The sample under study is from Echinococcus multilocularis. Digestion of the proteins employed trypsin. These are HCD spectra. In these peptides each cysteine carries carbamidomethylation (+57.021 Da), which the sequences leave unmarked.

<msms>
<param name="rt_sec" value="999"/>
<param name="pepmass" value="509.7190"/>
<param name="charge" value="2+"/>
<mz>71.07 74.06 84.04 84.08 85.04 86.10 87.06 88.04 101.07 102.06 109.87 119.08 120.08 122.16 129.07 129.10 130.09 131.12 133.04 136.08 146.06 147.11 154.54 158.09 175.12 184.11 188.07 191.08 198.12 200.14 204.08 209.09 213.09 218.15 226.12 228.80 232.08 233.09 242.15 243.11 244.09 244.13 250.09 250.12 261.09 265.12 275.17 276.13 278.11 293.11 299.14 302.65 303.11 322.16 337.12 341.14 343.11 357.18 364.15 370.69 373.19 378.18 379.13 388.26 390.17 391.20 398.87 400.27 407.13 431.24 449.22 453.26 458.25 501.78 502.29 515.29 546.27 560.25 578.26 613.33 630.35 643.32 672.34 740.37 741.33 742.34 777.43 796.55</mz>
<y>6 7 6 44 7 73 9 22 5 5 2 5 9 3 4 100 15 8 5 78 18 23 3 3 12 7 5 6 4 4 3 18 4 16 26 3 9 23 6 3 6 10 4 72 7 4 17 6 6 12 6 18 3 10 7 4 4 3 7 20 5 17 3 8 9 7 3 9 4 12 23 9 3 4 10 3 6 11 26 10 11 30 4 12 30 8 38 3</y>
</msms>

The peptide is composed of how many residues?
8 residues in total.

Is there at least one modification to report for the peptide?
No, none.

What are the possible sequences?
NYYEACAK, 99%

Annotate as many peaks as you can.
* 147.11 = y1 +K
* 218.15 = y2 +A
* 378.18 = y3 +C
* 449.22 = y4 +A
* 578.26 = y5 +E
* 741.33 = y6 +Y
* 278.11 = b2 +NY
* 129.10 = y1-H2O
* 130.09 = y1-NH3
* 200.14 = y2-H2O
* 560.25 = y5-H2O
* 261.09 = b2-NH3
* 87.06 = a1
* 250.12 = a2
* 303.11 = int(ACA)
* 364.15 = int(YEA)
* 84.04 = immonium E-H2O
* 84.08 = immonium K-NH3
* 102.06 = immonium E
* 133.04 = immonium C(cam)
* 136.08 = immonium Y

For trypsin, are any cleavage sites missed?
There are none.

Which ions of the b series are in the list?
b2.

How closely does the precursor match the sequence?
The expected m/z is 509.7186, making the error +0.8 ppm.